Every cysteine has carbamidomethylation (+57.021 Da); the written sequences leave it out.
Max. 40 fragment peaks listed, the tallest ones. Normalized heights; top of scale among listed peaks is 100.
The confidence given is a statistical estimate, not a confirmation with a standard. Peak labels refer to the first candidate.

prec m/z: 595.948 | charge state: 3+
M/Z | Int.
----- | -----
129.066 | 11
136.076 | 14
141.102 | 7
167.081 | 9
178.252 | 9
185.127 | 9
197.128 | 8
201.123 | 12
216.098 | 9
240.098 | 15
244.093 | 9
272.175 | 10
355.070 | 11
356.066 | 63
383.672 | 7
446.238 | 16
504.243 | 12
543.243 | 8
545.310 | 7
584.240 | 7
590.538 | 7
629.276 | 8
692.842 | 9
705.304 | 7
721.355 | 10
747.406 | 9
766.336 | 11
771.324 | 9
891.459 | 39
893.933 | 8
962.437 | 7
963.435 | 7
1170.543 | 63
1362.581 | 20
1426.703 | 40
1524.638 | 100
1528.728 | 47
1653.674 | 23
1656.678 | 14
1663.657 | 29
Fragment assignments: 185.127: y1 +R[Label:13C(6)15N(4)], 629.276: y5, 766.336: y6 +H, 383.672: y6++, 504.243: y8++ +LQ, 1170.543: y9 +Y, 692.842: y11++ +TI, 721.355: y12++ +G, 1528.728: y13 +S, 240.098: b2-H2O, 136.076: immonium Y
Rank 1: EQSGTIYLQHADEER[Label:13C(6)15N(4)] [secure]
Elemental formula: C68[13C]6H114N18[15N]4O29; Calculated monoisotopic mass: 1784.8205 Da; Explained intensity: 28%; Taxon: Homo sapiens

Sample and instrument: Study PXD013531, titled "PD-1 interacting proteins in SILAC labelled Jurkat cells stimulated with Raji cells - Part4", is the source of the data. The sample was sourced from Homo sapiens. Jurkat-PD-1-OST cells mixed with SILAC heavy (Lys8/Arg10) Raji cells plus SEE, lysed in n-dodecyl-β-maltoside, Strep-Tactin affinity purification, trypsin digestion; Orbitrap Fusion Lumos HCD data-dependent acquisition. Sample details: strain: Jurkat T cells with heavy-labelled Raji B cells; material: PD-1-OST affinity-purified complexes from cell lysate; extract: Strep-Tactin affinity purification. The proteins were cleaved with trypsin. Note that the instrument was Orbitrap Fusion Lumos. Processing: isotope clusters collapsed and converted to charge 1; other peaks left as measured.